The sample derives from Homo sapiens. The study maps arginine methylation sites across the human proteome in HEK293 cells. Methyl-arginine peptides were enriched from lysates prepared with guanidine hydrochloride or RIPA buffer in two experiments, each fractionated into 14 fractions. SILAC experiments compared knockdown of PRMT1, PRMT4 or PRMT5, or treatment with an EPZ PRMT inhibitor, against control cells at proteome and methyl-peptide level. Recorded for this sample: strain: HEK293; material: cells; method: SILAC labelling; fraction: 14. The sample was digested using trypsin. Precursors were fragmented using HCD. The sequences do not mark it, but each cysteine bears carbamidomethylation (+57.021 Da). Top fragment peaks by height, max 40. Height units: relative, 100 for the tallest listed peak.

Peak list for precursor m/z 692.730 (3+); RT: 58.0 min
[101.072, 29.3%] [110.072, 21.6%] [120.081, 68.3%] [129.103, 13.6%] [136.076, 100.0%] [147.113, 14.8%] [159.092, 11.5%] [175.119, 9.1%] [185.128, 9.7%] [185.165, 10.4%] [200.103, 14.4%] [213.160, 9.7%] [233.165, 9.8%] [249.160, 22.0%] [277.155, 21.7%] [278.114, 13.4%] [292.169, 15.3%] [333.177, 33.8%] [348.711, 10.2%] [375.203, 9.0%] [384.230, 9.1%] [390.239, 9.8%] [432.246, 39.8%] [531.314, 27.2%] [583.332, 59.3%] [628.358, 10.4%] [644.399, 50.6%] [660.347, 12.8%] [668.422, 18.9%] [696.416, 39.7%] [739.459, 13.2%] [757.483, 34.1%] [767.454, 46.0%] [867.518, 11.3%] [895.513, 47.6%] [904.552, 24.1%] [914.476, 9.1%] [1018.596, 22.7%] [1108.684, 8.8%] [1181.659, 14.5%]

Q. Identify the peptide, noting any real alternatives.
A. IRNAQLAQYNFILVVGEK
ID confidence: 0.90

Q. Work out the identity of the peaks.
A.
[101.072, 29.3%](imm(Q)) [110.072, 21.6%](?) [120.081, 68.3%](imm(F)) [129.103, 13.6%](y1-H2O) [136.076, 100.0%](imm(Y)) [147.113, 14.8%](y1) [159.092, 11.5%](?) [175.119, 9.1%](?) [185.128, 9.7%](int. LA) [185.165, 10.4%](int. LV-CO) [200.103, 14.4%](int. AQ) [213.160, 9.7%](int. LV) [233.165, 9.8%](?) [249.160, 22.0%](?) [277.155, 21.7%](?) [278.114, 13.4%](int. YN) [292.169, 15.3%](b5++) [333.177, 33.8%](y3) [348.711, 10.2%](b6++) [375.203, 9.0%](int. NFI) [384.230, 9.1%](?) [390.239, 9.8%](?) [432.246, 39.8%](y4) [531.314, 27.2%](y5) [583.332, 59.3%](b5) [628.358, 10.4%](?) [644.399, 50.6%](y6) [660.347, 12.8%](b11++) [668.422, 18.9%](a6) [696.416, 39.7%](b6) [739.459, 13.2%](a7) [757.483, 34.1%](y7) [767.454, 46.0%](b7) [867.518, 11.3%](a8) [895.513, 47.6%](b8) [904.552, 24.1%](y8) [914.476, 9.1%](?) [1018.596, 22.7%](y9) [1108.684, 8.8%](?) [1181.659, 14.5%](y10)

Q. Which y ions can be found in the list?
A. y1, y3, y4, y5, y6, y7, y8, y9 and y10.